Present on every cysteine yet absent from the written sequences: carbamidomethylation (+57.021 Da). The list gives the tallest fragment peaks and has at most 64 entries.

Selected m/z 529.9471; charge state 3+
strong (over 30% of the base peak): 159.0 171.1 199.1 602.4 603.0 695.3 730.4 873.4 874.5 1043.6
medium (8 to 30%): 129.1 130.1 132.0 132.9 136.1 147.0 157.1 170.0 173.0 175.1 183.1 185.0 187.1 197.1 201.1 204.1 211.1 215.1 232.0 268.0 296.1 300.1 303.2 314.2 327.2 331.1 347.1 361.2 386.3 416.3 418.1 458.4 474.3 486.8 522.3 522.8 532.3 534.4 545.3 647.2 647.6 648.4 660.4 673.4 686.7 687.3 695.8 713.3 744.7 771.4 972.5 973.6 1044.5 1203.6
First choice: VVWCAVGE[Methyl]QELRK, probability 0.80; alternatively VVWCAVGEQE[Methyl]LRK, probability 0.10; alternatively none of these, probability 0.10
Localization is not certain.
Organism: Homo sapiens; Precursor neutral mass: 1586.819 Da
Peak annotations (first sequence): y1-H2O = 129.1 | y1 = 147.0 | Imm-W = 159.0 | a2 = 171.1 | b2 = 199.1 | y2 = 303.2 | y3 = 416.3 | b8^2 = 458.4 | y8^2 = 486.8 | y9^2 or b9^2 = 522.3 | y4 = 545.3 | y10^2 = 602.4 | y5 = 673.4 | y11^2 = 695.3 | y7 = 873.4 | y7 M+1 = 874.5 | y8 = 972.5 | y8 M+1 = 973.6 | y9 = 1043.6 | y9 M+1 = 1044.5 | y10 = 1203.6

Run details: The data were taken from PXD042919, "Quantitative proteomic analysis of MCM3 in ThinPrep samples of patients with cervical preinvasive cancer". This sample is of Homo sapiens origin. Sample conditions: material: cervical cytology cells (ThinPrep liquid-based sample); method: Orbitrap Fusion, DDA. The protease here was trypsin. Fragment tolerance: 0.5 m/z.